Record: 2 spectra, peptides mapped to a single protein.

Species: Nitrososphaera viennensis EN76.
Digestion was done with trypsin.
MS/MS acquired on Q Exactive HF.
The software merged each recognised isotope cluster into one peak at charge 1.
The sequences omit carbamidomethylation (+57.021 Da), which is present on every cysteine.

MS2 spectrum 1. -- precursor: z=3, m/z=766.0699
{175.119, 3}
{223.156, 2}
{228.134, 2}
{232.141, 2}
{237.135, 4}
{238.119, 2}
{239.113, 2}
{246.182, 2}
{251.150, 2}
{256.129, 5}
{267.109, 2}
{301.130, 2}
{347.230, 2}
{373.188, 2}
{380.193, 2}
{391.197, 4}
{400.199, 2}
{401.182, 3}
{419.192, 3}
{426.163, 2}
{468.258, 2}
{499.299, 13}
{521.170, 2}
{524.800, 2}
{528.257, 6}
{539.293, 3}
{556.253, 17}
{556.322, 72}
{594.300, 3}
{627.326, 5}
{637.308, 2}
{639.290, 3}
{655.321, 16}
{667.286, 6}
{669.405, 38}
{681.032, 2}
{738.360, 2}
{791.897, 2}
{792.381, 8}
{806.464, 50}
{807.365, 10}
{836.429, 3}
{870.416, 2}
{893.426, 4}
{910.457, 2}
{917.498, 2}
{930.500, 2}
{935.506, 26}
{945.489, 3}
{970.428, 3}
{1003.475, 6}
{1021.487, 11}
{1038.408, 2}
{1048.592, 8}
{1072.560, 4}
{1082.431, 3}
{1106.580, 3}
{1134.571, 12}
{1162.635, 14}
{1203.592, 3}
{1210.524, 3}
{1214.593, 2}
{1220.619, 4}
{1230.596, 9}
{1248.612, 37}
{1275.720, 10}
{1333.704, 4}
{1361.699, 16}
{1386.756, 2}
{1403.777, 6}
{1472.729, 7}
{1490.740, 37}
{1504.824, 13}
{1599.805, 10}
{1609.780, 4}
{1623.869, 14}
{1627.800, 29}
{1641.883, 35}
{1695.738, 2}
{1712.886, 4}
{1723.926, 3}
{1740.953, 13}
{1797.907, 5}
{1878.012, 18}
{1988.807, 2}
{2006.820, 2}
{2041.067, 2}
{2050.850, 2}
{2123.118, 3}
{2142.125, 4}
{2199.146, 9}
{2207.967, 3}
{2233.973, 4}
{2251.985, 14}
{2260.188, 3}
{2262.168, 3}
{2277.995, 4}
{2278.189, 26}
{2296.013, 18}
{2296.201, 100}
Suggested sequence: PGTYHVHTQLNIEHIGPGLGR (0.99)
Assigned peaks:
ion	m/z
y1	175.119
y2	232.141
y5	499.299
y6	556.322
y7	669.405
y8	806.464
y9	935.506
y9 2+	468.258
y10	1048.592
y10 2+	524.800
y11	1162.635
y12	1275.720
y13	1403.777
y14	1504.824
y15	1641.883
y16	1740.953
y17	1878.012
y18	2041.067
y18 3+	681.032
y19	2142.125
y20	2199.146
b3	256.129
b4	419.192
b5	556.253
b6	655.321
b7	792.381
b8	893.426
b9	1021.487
b10	1134.571
b11	1248.612
b12	1361.699
b13	1490.740
b14	1627.800
b16	1797.907
y6-NH3	539.293
y9-H2O	917.498
y13-NH3	1386.756
y15-H2O	1623.869
y16-NH3	1723.926
y17-H2O 2+	930.500
b3-H2O	238.119
b4-H2O	401.182
b6-H2O	637.308
b9-H2O	1003.475
b11-H2O	1230.596
b13-H2O	1472.729
b14-H2O	1609.780
a3	228.134
a4	391.197
a5	528.257
a6	627.326
a10	1106.580
a11	1220.619
a12	1333.704
a14	1599.805
p	2296.201
internal HI-CO	223.156
internal HV	237.135
internal HT	239.113
internal HI	251.150
internal EH	267.109
internal YH	301.130
internal IEH	380.193
internal YHV	400.199

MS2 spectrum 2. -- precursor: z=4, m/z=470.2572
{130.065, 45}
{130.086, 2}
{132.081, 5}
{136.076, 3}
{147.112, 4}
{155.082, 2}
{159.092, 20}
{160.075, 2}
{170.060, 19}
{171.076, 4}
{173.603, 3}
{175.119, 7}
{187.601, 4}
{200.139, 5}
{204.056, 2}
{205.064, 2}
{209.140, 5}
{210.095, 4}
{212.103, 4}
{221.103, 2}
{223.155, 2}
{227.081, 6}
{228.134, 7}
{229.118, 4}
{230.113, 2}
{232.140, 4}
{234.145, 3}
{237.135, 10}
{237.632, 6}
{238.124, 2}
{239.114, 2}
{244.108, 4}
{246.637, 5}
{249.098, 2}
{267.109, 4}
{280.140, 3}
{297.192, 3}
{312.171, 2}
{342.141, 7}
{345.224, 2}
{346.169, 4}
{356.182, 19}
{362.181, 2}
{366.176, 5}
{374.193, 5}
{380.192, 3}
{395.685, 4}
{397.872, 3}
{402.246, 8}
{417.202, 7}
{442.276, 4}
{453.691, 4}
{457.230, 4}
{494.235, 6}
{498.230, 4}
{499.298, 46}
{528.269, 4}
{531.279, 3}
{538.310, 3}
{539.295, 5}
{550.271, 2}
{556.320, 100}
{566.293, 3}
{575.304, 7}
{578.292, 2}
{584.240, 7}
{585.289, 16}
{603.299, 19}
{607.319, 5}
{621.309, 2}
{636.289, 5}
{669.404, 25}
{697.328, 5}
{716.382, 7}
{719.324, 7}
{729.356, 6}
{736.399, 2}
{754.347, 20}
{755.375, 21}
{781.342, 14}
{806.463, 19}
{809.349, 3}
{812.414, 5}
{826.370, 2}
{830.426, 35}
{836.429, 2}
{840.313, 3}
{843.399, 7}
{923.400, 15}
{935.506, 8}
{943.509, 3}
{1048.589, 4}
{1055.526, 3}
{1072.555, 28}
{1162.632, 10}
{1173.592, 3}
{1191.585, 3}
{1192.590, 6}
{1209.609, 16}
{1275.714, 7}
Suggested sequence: HVHTQLNIEHIGPGLGR (0.99)
Assigned peaks:
ion	m/z
y1	175.119
y2	232.140
y3	345.224
y4	402.246
y5	499.298
y6	556.320
y7	669.404
y8	806.463
y9	935.506
y10	1048.589
y11	1162.632
y12	1275.714
b2	237.135
b3	374.193
b3 2+	187.601
b4 2+	238.124
b5	603.299
b6	716.382
b7	830.426
b8	943.509
b9	1072.555
b10	1209.609
y6-NH3	539.295
b3-H2O	356.182
b4-H2O	457.230
b4-H2O 2+	229.118
b5-H2O	585.289
b7-H2O	812.414
b9-NH3	1055.526
b9-NH3 2+	528.269
b10-NH3	1192.590
a2	209.140
a5	575.304
internal GP	155.082
internal LN-CO	200.139
internal GPG	212.103
internal HT-H2O	221.103
internal LN	228.134
internal TQ	230.113
internal HT	239.114
internal EH-H2O	249.098
internal EH	267.109
internal IEH-H2O	362.181
internal IEH	380.192
internal NIEH	494.235

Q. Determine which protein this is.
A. Ammonia monooxygenase subunit B (amoB, A0A060HVN7).

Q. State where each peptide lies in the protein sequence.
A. PGTYHVHTQLNIEHIGPGLGR (122-142), HVHTQLNIEHIGPGLGR (126-142).

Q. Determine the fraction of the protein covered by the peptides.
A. The peptides cover 21 of the 185 residues, i.e. 11%.